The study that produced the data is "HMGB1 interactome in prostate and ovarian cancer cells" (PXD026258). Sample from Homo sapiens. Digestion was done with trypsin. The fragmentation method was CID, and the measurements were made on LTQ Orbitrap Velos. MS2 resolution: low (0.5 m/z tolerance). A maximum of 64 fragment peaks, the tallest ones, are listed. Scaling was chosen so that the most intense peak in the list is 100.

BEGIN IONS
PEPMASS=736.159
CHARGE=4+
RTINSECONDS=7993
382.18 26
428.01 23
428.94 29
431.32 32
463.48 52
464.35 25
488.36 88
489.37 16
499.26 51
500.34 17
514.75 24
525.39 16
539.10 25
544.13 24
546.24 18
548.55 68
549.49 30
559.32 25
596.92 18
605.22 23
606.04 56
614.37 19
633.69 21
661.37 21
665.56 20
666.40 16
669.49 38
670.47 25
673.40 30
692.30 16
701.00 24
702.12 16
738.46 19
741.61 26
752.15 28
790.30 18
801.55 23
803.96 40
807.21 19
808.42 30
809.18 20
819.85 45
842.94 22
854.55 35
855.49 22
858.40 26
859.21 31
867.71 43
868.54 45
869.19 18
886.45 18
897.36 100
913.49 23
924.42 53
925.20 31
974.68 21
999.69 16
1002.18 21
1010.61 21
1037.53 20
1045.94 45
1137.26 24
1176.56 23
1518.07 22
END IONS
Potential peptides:
- [Delta:H(2)C(2)]-VGAGAPVYLAAVLEYLTAEILELAGNAAR | very low, 35%
Peak assignments: 431.32: y4+ | 488.36: y5+ | 559.32: y6+ | 801.55: y8+ | 614.37: y12++ | 867.71: y16++ | 924.42: y17++ | 382.18: b5+ | 741.61: b8+ | 854.55: b9+ | 463.48: b10++ | 548.55: b12++ | 669.49: b14++ | 1010.61: y10-NH3+ | 858.40: b17++ or y16-H2O++ | 489.37: y5+ iso1 | 855.49: b9+ iso1